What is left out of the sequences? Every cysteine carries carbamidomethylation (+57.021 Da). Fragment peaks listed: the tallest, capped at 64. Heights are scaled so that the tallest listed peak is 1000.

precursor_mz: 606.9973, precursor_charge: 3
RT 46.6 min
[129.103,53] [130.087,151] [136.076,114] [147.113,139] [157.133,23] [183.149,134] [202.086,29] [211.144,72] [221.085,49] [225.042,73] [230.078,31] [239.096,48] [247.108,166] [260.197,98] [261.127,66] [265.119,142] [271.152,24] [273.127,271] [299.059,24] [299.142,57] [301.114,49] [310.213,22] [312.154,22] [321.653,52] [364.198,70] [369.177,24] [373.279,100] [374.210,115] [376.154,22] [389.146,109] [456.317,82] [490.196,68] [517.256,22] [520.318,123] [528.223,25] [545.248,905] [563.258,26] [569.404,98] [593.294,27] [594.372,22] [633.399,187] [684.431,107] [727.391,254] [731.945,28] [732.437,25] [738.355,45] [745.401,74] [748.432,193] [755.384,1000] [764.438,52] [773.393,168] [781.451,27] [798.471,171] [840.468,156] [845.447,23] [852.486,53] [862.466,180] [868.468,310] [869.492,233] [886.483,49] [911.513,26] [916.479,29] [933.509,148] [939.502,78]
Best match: EYNRPLLANDLM(+15.99)LIK
Reliability: 99%
Competing matches: none found
Mods: oxidation on M12 | Formula: C81H135N21O24S | Monoisotopic mass: 1817.9710 Da | Protein: Kallikrein-4 (KLK4, Q9Y5K2) | Species: Homo sapiens | Measured neutral mass: 1817.970 Da | Stretches of unproven order: E1-R4, P5-L6
Fragment matches: [(129.103, "y1-H2O"), (130.087, "y1-NH3"), (136.076, "Y immonium"), (147.113, "y1"), (183.149, "internal PL-CO"), (211.144, "internal PL"), (230.078, "internal ND"), (260.197, "y2"), (261.127, "internal LM(+15.99)"), (265.119, "a2"), (271.152, "internal NR"), (273.127, "b4-H2O²⁺"), (301.114, "internal AND"), (321.653, "b5-H2O²⁺"), (373.279, "y3"), (374.210, "internal LM(+15.99)L"), (376.154, "internal DLM(+15.99)"), (389.146, "b3-H2O"), (456.317, "y4-CH4SO"), (490.196, "internal NDLM(+15.99)"), (520.318, "y4"), (545.248, "b4-H2O"), (563.258, "b4"), (569.404, "y5-CH4SO"), (633.399, "y5"), (684.431, "y6-CH4SO"), (745.401, "a6"), (748.432, "y6"), (755.384, "b6-H2O"), (773.393, "b6"), (798.471, "y7-CH4SO"), (845.447, "y7-NH3"), (862.466, "y7"), (868.468, "b7-H2O"), (886.483, "b7"), (916.479, "y8-NH3"), (933.509, "y8"), (939.502, "b8-H2O")]

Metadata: Sample origin: Homo sapiens. Fragmentation used: HCD.